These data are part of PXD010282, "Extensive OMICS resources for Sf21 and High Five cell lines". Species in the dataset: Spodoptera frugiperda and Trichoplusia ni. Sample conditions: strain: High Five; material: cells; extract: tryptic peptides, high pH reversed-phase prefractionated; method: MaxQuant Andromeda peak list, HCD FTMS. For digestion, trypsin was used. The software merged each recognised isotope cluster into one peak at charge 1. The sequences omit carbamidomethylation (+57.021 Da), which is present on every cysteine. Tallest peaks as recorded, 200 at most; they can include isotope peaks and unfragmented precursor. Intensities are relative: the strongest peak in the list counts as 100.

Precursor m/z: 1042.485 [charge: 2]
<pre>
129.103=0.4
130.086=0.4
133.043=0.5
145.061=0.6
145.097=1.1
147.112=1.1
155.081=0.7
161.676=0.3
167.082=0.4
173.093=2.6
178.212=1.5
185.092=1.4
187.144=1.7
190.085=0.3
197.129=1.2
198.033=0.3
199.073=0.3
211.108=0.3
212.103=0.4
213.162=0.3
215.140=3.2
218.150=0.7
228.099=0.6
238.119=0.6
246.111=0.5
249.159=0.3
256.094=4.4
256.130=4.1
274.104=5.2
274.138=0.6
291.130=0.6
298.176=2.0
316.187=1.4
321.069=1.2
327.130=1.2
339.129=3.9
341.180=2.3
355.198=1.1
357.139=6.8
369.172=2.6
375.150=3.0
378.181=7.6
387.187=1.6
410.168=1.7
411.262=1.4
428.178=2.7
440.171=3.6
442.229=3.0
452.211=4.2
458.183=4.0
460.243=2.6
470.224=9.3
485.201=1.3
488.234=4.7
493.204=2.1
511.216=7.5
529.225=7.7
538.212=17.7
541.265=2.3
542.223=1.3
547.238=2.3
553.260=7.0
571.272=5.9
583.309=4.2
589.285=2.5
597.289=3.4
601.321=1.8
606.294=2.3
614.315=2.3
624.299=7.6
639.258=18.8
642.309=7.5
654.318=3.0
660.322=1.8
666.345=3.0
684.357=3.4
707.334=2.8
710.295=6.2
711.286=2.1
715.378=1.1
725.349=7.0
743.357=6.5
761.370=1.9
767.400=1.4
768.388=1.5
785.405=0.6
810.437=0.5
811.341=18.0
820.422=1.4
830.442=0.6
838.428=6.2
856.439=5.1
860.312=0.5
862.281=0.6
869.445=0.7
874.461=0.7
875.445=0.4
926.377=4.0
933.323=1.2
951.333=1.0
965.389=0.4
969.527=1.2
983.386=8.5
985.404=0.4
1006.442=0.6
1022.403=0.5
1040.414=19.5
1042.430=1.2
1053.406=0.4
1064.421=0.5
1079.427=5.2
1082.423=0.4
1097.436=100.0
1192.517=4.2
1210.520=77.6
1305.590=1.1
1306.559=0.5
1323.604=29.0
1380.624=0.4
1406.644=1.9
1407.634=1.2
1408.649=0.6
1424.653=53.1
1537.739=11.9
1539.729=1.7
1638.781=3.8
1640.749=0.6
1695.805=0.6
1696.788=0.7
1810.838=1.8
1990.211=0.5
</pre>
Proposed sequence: ATTN[Deamidated]GTITIIGGGDTATCCAK (near certain)
Mods: deamidation on N4
Elemental formula: C83H142N24O34S2
Theoretical neutral mass: 2082.9562 Da
Share of listed intensity explained: 74%
Bond coverage: 19 of 20
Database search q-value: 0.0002
Protein: Phosphoglycerate kinase (LOC113494495, A0A7E5VK45)
Residues: 360-380
Species: Trichoplusia ni
Observed mass: 2082.955 Da
Order taken from the database: A1-T2
Fragment matches:
- 129.103: y1-H2O
- 130.086: y1-NH3
- 133.043: immonium C(cam)
- 145.097: a2
- 147.112: y1
- 155.081: b2-H2O
- 173.093: b2
- 187.144: internal-TI-CO
- 197.129: internal-TI-H2O
- 215.140: internal-TI
- 218.150: y2
- 256.094: internal-TN[Deamidated]G-H2O
- 256.130: b3-H2O
- 274.104: internal-TN[Deamidated]G
- 274.138: b3
- 298.176: internal-TIT-H2O
- 316.187: internal-TIT
- 321.069: internal-CC
- 375.150: internal-TTN[Deamidated]G
- 378.181: y3
- 387.187: internal-N[Deamidated]GTI
- 428.178: b5-H2O
- 529.225: b6-H2O
- 538.212: y4
- 547.238: b6
- 639.258: y5
- 642.309: b7-H2O
- 660.322: b7
- 710.295: y6
- 743.357: b8-H2O
- 761.370: b8
- 811.341: y7
- 856.439: b9-H2O
- 874.461: b9
- 926.377: y8
- 965.389: y9-H2O
- 969.527: b10-H2O
- 983.386: y9
- 1022.403: y10-H2O
- 1040.414: y10
- 1079.427: y11-H2O
- 1097.436: y11
- 1192.517: y12-H2O
- 1210.520: y12
- 1305.590: y13-H2O
- 1323.604: y13
- 1406.644: y14-H2O
- 1424.653: y14
- 1537.739: y15
- 1638.781: y16
- 1695.805: y17
- 1810.838: y18